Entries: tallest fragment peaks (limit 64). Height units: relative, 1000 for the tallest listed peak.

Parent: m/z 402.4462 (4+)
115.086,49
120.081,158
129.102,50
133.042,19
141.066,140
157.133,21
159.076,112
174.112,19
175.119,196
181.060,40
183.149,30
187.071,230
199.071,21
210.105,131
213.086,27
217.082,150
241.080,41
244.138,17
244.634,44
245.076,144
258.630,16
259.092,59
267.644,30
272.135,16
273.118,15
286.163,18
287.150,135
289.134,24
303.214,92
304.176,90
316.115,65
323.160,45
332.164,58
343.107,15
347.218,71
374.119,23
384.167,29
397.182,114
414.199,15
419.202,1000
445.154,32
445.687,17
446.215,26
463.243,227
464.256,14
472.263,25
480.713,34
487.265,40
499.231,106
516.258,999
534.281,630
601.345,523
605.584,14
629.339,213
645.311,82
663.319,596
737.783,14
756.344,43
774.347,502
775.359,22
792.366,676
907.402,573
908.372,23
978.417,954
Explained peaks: 175.119 = y1 +R, 303.214 = y2 +K, 463.243 = y3 +C(+57.02), 534.281 = y4 +A, 267.644 = y4²⁺, 663.319 = y5 +E, 332.164 = y5²⁺, 792.366 = y6 +E, 304.176 = b2 +FR, 419.202 = b3 +D, 210.105 = b3²⁺, 516.258 = b4 +P, 258.630 = b4²⁺, 629.339 = b5 +L, 446.215 = y3-NH3, 645.311 = y5-H2O, 323.160 = y5-H2O²⁺, 445.687 = y7-NH3²⁺, 480.713 = y8-H2O²⁺, 286.163 = b2-H2O, 287.150 = b2-NH3, 499.231 = b4-NH3, 601.345 = a5, 159.076 = AD-CO internal, 187.071 = AD internal, 213.086 = DP internal, 217.082 = DE-CO internal, 241.080 = EE-H2O internal, 244.138 = RD-CO internal, 245.076 = DE internal, 259.092 = EE internal, 272.135 = RD internal, 289.134 = C(+57.02)K internal, 316.115 = ADE internal, 374.119 = DEE internal, 445.154 = ADEE internal, 120.081 = imm F, 133.042 = imm C(cam)
Peptide matches:
  FRDPLADEEAC(+57.02)KR, probability 99%
Calculated mass: 1605.7569 Da | Share of listed intensity explained: 71% | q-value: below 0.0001 | Source protein: 1,3-beta-glucanosyltransferase (SMACR_05105, A0A8S8ZMX4) | Residues: 63-75 | Taxon: Sordaria macrospora | Neutral mass: 1605.756 Da | Residues whose order the peaks leave open: F1-R2, A6-D7

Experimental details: organism=Sordaria macrospora. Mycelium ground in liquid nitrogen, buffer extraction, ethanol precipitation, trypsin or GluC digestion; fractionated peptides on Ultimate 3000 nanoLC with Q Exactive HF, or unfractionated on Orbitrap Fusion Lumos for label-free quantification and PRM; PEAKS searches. Recorded for this sample: strain: R19027 (wild type); genotype: wild type; genome: PRJNA391581; material: mycelium; time: 7 days; medium: BMM liquid medium; method: trypsin digestion, pH 8. Cleaved with trypsin.